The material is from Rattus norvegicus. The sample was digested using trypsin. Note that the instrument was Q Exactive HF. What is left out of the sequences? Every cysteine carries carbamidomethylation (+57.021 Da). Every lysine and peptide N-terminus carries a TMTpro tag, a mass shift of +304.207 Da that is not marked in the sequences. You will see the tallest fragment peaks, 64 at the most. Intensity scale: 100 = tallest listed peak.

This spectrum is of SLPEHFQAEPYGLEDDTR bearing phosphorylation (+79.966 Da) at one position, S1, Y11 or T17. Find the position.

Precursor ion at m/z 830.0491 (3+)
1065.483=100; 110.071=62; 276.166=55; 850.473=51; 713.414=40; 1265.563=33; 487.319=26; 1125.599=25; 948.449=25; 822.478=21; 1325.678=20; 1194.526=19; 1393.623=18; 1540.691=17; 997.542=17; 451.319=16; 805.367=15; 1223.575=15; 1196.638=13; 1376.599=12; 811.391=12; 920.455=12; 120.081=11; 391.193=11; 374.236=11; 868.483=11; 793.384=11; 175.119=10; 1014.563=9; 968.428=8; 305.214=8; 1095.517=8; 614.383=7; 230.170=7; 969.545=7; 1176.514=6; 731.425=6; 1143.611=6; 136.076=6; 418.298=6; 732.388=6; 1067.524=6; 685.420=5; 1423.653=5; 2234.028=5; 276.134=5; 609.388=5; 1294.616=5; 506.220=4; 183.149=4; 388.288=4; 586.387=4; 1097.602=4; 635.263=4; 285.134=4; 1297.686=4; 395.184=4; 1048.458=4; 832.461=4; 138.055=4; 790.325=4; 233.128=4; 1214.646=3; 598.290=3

The modification sits at S1, so the peptide is S(+79.97)LPEHFQAEPYGLEDDTR. Checked against b5 at 948.449, y9 at 1065.483 and y11 at 1265.563: S1 fits, no fit for Y11. The ion evidence from y2 at 276.166, y9 at 1065.483 and y11 at 1265.563 matches a modified S1 and not a modification on T17.

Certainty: 99%
Fragment annotation: y9 (1065.483); immonium H (110.071); y2 (276.166); b5-98 (850.473); b4-98 (713.414); y11 (1265.563); b2-98 (487.319); b7-98 (1125.599); b5 (948.449); b9-98 (1325.678); y10 (1194.526); y12 (1393.623); y13 (1540.691); b6-98 (997.542); y7 (805.367); b7 (1223.575); b8-98 (1196.638); y12-17 (1376.599); b4 (811.391); a5 (920.455); immonium F (120.081); y3 (391.193); b4-18 (793.384); y1 (175.119); y8 (968.428); cleaved tag (305.214); b6 (1095.517); y10-18 (1176.514); immonium Y (136.076); a6 (1067.524); b9 (1423.653); internal-FQ (276.134); b8 (1294.616); y4 (506.220); y5 (635.263); internal-HF (285.134); y9-17 (1048.458)